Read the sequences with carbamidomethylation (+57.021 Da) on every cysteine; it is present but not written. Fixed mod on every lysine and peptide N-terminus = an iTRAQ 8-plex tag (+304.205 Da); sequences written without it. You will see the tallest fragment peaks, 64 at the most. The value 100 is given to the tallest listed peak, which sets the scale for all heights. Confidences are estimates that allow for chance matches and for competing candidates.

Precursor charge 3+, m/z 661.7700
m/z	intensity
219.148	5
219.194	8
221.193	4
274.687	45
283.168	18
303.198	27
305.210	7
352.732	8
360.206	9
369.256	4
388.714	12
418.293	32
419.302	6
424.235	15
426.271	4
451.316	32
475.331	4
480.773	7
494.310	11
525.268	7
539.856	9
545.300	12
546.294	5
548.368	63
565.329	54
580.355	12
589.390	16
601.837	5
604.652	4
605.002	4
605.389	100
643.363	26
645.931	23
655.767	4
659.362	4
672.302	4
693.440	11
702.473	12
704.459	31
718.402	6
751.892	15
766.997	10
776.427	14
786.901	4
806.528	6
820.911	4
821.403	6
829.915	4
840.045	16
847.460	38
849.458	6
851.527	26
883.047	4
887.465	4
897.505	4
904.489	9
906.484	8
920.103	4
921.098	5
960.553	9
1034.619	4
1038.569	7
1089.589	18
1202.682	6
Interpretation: KVLEVLIEK
Match confidence: 0.99
Taxon: Phaeodactylum tricornutum
Observed mass: 1982.288 Da
Stretches of unproven order: V2-L3
What each peak is:
451.316  y1 +K
580.355  y2 +E
693.440  y3 +I
806.528  y4 +L
369.256  b1^2+ +K
475.331  b3^2+ +VL
539.856  b4^2+ +E
589.390  b5^2+ +V
645.931  b6^2+ +L
702.473  b7^2+ +I
766.997  b8^2+ +E
655.767  precursor-H2O^3+
305.210  tag ion

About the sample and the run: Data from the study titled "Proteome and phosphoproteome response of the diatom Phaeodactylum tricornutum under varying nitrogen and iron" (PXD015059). Sample: Phaeodactylum tricornutum. Digestion enzyme: trypsin. Note that the instrument was LTQ Orbitrap Velos.